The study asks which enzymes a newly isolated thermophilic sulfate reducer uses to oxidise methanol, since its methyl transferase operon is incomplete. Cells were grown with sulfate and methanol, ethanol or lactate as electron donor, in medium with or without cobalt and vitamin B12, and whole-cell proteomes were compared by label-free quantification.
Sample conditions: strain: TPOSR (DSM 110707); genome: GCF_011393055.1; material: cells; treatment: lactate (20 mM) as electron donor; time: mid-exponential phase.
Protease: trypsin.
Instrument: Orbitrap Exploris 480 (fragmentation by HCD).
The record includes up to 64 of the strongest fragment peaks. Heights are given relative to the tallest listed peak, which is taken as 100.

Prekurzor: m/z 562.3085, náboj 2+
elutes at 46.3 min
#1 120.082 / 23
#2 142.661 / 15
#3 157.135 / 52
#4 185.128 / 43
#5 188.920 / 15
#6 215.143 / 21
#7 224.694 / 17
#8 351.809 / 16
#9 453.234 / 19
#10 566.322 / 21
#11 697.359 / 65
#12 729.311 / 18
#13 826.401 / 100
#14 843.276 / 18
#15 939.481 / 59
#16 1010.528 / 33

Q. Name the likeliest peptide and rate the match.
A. LALEMLFMR (prob. 99%)

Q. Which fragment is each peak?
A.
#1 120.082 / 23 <Imm-F>
#2 142.661 / 15 <?>
#3 157.135 / 52 <a2>
#4 185.128 / 43 <b2>
#5 188.920 / 15 <?>
#6 215.143 / 21 <?>
#7 224.694 / 17 <?>
#8 351.809 / 16 <?>
#9 453.234 / 19 <y3>
#10 566.322 / 21 <y4>
#11 697.359 / 65 <y5>
#12 729.311 / 18 <?>
#13 826.401 / 100 <y6>
#14 843.276 / 18 <?>
#15 939.481 / 59 <y7>
#16 1010.528 / 33 <y8>

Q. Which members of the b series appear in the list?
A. b2.

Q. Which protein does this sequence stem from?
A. DNA polymerase III subunit delta' (SAMN02745219_02107, A0A1M6HUX1, Desulfofundulus thermosubterraneus), residues 316 to 324.

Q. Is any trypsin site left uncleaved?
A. It has none.